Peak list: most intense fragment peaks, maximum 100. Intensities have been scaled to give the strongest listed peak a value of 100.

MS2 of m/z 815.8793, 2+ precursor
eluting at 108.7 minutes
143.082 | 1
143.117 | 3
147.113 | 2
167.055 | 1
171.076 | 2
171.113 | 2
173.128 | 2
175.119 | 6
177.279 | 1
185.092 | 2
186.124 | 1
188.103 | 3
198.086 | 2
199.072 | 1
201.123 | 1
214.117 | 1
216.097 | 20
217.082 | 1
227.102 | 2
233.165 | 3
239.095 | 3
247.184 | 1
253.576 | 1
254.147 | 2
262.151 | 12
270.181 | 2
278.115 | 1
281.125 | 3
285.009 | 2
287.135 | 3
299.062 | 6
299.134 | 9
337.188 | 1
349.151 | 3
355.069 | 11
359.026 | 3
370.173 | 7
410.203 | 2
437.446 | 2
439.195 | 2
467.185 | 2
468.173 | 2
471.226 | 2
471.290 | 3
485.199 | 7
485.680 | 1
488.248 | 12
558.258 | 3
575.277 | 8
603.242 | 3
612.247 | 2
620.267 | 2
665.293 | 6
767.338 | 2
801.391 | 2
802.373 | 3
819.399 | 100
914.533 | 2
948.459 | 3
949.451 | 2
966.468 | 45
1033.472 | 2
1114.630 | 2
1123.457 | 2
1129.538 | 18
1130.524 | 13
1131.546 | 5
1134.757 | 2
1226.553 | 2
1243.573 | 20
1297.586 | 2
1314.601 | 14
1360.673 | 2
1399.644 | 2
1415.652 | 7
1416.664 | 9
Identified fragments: 175.119 (y1); 262.151 (y2); 488.248 (y4); 575.277 (y5); 819.399 (y7); 410.203 (y7(2+)); 966.468 (y8); 1129.538 (y9); 1243.573 (y10); 1314.601 (y11); 1415.652 (y12); 216.097 (b2); 665.293 (b6); 801.391 (y7-H2O); 802.373 (y7-NH3); 948.459 (y8-H2O); 1226.553 (y10-NH3); 1297.586 (y11-NH3); 198.086 (b2-H2O); 199.072 (b2-NH3); 299.134 (b3-H2O); 370.173 (b4-H2O); 485.199 (b5-NH3); 188.103 (a2); 185.092 (int SP); 217.082 (int ES); 227.102 (int PE); 278.115 (int NY); 287.135 (int TAN); 349.151 (int ANY); 558.258 (int PFSPE); 1416.664 (y12 iso1)
Best candidate: NTTANYFPFSPESR (prob. 99%)
PTMs: none; Protein match: Uncharacterized protein (B9G79_00800, A0A1Z3N400); Residues: 195-208; Protein's organism: Bdellovibrio bacteriovorus; Neutral mass: 1629.744 Da; Order taken from the database: N1-T2, P8-F9, P11-E12

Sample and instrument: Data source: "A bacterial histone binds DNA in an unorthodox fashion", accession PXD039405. The sample: organism: Bdellovibrio bacteriovorus; material: cells; extract: whole cell extract; method: Q Exactive, HCD, 120 min gradient. The digestion used trypsin. MS/MS fragmentation: HCD.